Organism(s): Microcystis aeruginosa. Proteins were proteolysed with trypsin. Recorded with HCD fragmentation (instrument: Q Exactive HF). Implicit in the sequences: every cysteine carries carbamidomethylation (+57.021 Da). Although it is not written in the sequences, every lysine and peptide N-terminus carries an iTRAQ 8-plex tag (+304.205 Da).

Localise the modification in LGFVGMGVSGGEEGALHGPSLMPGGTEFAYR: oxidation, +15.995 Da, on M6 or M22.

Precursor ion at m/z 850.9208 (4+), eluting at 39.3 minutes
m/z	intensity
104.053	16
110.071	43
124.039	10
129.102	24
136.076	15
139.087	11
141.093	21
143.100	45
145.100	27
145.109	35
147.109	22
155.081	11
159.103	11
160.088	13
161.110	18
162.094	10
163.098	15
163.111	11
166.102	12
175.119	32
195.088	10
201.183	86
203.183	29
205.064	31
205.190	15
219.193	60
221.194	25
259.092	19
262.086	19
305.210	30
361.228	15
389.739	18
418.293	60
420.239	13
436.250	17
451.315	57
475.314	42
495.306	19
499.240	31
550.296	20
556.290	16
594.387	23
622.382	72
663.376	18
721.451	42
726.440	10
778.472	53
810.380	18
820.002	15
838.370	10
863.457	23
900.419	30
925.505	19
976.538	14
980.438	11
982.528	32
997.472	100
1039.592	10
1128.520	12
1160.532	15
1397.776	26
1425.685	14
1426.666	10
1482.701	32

The peptide is LGFVGM(+15.99)GVSGGEEGALHGPSLMPGGTEFAYR, with the modification on M6. The signal assigned to b6 at 925.505, b7 at 982.528 and y14 at 1482.701 is compatible with M6 and not with M22.

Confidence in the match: 0.99
Peak identities: M immonium (104.053), H immonium (110.071), Y immonium (136.076), int. GP (155.081), y1 (175.119), int. HG (195.088), int. GM(+15.99) (205.064), int. EE (259.092), int. GM(+15.99)G (262.086), intact tag (305.210), b1 (418.293), b2 (475.314), y9++ (499.240), y4 (556.290), a3 (594.387), b3 (622.382), b4 (721.451), b5 (778.472), y15++ (810.380), y8 (900.419), b6 (925.505), y9-NH3 (980.438), b7 (982.528), y9 (997.472), y10 (1128.520), y23++ (1160.532), y13 (1425.685), y14 (1482.701)